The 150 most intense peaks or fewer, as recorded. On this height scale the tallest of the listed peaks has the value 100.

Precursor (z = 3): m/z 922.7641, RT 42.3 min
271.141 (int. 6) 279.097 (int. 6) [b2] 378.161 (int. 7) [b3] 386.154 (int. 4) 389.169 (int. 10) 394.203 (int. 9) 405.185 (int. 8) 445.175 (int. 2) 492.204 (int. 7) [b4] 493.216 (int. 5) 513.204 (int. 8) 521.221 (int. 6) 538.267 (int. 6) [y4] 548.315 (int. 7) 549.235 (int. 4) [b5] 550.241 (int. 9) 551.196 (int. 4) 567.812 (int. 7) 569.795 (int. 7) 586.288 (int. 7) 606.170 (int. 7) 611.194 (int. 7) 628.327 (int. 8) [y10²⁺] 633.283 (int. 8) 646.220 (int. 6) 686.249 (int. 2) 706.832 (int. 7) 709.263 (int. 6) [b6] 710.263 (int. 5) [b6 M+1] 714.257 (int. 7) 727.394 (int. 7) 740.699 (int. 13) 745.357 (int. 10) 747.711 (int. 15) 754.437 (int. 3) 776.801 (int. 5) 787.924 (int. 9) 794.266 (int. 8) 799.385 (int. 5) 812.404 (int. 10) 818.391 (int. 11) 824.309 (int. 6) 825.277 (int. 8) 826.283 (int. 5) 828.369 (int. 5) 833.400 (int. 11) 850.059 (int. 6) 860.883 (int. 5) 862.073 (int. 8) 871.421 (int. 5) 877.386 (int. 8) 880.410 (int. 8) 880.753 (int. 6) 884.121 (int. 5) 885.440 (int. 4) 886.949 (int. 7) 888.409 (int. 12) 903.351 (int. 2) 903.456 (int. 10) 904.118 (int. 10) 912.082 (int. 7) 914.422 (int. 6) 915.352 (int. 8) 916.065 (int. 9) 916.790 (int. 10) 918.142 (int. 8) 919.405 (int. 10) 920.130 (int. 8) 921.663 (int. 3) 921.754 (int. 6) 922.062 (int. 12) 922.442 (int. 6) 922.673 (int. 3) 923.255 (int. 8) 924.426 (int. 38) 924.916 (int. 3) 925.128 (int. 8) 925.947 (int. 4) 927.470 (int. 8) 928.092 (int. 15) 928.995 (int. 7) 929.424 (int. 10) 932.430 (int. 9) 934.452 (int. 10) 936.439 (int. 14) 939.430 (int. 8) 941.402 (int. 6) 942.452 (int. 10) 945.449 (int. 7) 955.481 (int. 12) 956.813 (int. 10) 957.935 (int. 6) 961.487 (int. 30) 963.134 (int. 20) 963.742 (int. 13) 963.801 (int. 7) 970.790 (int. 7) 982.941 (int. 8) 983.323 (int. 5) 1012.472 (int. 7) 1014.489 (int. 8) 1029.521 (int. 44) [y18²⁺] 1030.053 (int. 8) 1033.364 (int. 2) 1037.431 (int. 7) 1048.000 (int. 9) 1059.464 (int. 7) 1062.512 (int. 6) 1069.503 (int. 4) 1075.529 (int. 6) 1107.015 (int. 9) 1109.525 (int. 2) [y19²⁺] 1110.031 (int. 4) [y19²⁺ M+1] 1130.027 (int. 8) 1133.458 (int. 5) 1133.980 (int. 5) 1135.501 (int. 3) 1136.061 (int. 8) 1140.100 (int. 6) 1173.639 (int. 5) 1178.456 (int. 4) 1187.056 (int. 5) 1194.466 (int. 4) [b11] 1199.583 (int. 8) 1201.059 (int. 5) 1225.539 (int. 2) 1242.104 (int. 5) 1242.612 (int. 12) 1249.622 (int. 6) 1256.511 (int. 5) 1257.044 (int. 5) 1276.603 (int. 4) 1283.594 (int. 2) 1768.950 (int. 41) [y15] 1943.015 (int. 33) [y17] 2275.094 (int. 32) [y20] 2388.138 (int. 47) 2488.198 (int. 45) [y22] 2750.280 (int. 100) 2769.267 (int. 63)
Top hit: DYVNGC(+57.02)DSSPVAFVEGLYVRPEHR
Probability: 90%
Mods: carbamidomethylation on C6 | Molecular formula: C121H180N34O39S | Calculated mass: 2765.2868 Da | Precursor mass error: -5.9 ppm | Explained intensity: 18% | Protein match: Aminoglycoside N(6')-acetyltransferase type 1 (CCNA_03676, A0A0H3CDQ7) | Protein positions: 67-90 | Organism: Caulobacter vibrioides | Order taken from the database: D1-Y2, P10-V11, A12-V14, E15-R20, P21-R24

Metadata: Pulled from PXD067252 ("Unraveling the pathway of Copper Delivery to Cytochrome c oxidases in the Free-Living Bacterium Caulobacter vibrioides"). This one is from Caulobacter vibrioides NA1000. Conditions of this sample: strain: NA1000; material: whole cells. Digestion was done with trypsin. Which instrument? timsTOF Pro.